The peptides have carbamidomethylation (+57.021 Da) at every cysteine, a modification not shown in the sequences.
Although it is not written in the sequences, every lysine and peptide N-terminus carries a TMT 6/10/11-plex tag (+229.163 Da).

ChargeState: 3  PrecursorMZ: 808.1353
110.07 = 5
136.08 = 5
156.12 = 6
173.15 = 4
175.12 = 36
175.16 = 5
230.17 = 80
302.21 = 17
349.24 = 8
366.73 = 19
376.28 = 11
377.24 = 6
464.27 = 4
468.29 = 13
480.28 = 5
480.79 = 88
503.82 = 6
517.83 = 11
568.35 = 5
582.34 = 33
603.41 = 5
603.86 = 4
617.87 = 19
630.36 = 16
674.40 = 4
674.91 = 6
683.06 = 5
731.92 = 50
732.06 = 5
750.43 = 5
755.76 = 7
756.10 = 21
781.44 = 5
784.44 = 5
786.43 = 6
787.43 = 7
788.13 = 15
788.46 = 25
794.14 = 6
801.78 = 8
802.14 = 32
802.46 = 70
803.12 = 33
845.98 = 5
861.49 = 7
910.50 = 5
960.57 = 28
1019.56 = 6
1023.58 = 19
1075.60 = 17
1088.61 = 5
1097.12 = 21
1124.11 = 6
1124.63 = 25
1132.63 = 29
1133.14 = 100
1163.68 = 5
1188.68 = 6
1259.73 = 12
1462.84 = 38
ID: FSNKVEAIDVEEAKR 99%
Modified residues: only the fixed ones | Chemical formula: C99[13C]12H183N24[15N]3O32 | Error: +0.2 ppm | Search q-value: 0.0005 | From protein: DNA replication licensing factor MCM4 (Mcm4, P49717) | Location: 748-762 | Organism: Mus musculus
Matched peaks:
175.12	y1
230.17	tag ion
302.21	y3(2+)
349.24	a1
366.73	y4(2+)
377.24	b1
464.27	b2
468.29	b4(2+)
480.79	y6(2+)
517.83	b5(2+)
582.34	b6(2+)
603.41	y3
617.87	b7(2+)
630.36	y9(2+)
674.40	b8(2+)
674.91	b8(2+) isotope
731.92	b9(2+)
781.44	b10(2+)
802.14	parent-H2O(3+)
802.46	parent-NH3(3+)
845.98	b11(2+)
861.49	y5
910.50	b12(2+)
960.57	y6
1023.58	y14(2+)
1075.60	y7
1124.63	b14(2+)
1163.68	b6
1188.68	y8
1259.73	y9
1462.84	b9

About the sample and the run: Sample source (organism): Mus musculus. The study asks how loss of the tRNA-modifying Elongator subunit Elp3 changes the proteome of mouse bone marrow myeloid progenitors. Three pooled control (Elp3fl/fl) and three Elp3-deficient (Elp3fl/fl vav-iCre) samples were labelled with TMT 6-plex, combined and analysed together. The peptides result from digestion with trypsin. The instrument in this experiment was Q Exactive.